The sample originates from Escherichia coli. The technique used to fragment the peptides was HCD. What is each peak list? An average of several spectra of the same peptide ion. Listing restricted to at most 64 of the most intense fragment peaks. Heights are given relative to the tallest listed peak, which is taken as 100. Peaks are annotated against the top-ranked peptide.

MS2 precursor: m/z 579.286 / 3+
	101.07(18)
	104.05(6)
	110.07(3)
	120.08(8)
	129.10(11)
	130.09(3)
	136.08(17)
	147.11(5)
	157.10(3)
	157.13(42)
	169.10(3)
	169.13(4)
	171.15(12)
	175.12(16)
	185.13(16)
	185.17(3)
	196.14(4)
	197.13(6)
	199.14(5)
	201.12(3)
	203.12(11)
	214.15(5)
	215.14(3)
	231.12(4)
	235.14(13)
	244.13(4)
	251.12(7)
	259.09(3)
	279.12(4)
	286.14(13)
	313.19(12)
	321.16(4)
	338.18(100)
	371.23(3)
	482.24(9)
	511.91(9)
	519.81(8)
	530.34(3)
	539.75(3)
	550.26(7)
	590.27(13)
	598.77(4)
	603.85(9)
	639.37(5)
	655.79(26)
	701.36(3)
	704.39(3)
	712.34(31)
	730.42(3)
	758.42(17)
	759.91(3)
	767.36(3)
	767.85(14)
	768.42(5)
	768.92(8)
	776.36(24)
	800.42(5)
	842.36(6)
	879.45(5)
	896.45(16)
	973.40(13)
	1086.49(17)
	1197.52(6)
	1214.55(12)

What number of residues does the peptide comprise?
14 residues in total.

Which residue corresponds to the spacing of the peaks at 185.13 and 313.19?
They sit 128.06 apart, and that matches glutamine (Q) (residue mass 128.06).

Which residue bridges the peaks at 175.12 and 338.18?
The spacing comes out at 163.06. That corresponds to tyrosine (Y), residue mass 163.06.

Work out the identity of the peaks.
{"175.12": "y1 +R", "338.18": "y2 +Y", "550.26": "y4 +PD", "482.24": "y7 2+ +REQ", "539.75": "y8 2+ +D", "590.27": "y9 2+ +T", "655.79": "y10 2+ +M", "712.34": "y11 2+ +L", "776.36": "y12 2+ +Q", "185.13": "b2 +AL", "313.19": "b3 +Q", "321.16": "y2-NH3", "767.36": "y12-H2O 2+", "767.85": "y12-NH3 2+", "157.13": "a2", "101.07": "immonium Q", "104.05": "immonium M", "136.08": "immonium Y"}

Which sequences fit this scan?
ALQLMTDREQPDYR
Chance of being right: 0.99